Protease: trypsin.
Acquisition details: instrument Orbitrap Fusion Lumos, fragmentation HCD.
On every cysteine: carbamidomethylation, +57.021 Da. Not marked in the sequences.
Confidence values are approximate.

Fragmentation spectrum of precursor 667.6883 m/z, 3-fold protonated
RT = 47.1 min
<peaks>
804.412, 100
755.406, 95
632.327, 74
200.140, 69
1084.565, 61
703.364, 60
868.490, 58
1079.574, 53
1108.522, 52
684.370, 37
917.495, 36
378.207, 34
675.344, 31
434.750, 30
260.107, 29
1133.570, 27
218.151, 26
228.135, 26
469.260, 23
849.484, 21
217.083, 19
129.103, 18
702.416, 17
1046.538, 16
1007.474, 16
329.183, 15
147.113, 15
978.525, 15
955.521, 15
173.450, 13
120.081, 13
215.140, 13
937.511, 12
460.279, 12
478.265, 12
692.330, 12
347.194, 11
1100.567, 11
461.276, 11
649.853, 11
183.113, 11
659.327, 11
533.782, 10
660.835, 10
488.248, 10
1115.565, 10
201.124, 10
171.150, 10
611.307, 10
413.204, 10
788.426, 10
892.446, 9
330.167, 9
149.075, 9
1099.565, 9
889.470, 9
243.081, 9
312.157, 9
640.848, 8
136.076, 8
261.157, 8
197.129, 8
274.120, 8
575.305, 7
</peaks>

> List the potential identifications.
* TRETPVAISELTAGDIEAK, probability 0.99

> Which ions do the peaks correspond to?
mz,ion
129.10,y1-H2O
147.11,y1
197.13,internal-PV
200.14,y2-H2O
201.12,y2-NH3
215.14,internal-LT
217.08,internal-SE
218.15,y2
329.18,y3-H2O
330.17,y3-NH3
347.19,y3
378.21,b7^2
434.75,b8^2
460.28,y4
469.26,b9-H2O^2
478.27,b9^2
488.25,b4
533.78,b10-H2O^2
575.31,y5
632.33,y6
640.85,b12-H2O^2
649.85,b12^2
684.37,b6
703.36,y7
755.41,b7
804.41,y8
868.49,b8
917.50,y9
937.51,b9-H2O
955.52,b9
1046.54,y10
1084.57,b10
1115.57,y11-H2O
1133.57,y11